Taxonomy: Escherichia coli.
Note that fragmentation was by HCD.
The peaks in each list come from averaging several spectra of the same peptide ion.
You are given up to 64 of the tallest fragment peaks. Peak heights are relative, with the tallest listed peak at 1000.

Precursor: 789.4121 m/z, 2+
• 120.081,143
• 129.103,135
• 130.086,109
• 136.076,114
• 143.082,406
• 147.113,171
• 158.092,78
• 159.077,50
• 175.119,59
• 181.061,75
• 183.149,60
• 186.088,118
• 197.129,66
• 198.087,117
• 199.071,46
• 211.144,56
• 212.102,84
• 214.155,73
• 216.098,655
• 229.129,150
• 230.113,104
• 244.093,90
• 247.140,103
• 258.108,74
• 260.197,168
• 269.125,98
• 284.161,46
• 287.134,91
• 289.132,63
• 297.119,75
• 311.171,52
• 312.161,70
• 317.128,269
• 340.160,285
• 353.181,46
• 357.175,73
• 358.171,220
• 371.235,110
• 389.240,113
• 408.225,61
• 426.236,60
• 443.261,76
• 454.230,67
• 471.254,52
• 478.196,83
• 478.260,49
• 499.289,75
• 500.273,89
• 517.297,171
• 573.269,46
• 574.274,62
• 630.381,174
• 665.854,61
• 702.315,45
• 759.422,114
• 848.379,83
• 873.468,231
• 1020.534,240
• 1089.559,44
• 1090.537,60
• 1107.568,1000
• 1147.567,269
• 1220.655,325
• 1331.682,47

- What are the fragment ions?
  120.081 (imm F), 129.103 (y1-H2O), 130.086 (y1-NH3), 143.082 (b2), 147.113 (y1), 159.077 (internal-AS), 198.087 (internal-SQ-H2O), 212.102 (b3-H2O), 216.098 (internal-SQ), 230.113 (b3), 244.093 (internal-NE), 258.108 (internal-QE), 260.197 (y2), 269.125 (internal-ASQ-H2O), 287.134 (internal-ASQ), 340.160 (b4-H2O), 357.175 (internal-NEL), 358.171 (b4), 389.240 (y3), 443.261 (a5), 454.230 (b5-NH3), 471.254 (b5), 478.196 (internal-SFNE), 499.289 (y4-H2O), 500.273 (y4-NH3), 517.297 (y4), 630.381 (y5), 665.854 (y11-H2O(2+)), 759.422 (y6), 873.468 (y7), 1020.534 (y8), 1089.559 (y9-H2O), 1090.537 (y9-NH3), 1107.568 (y9), 1220.655 (y10), 1331.682 (y11-NH3)

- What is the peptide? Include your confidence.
  AASQISFNELQELK (99%)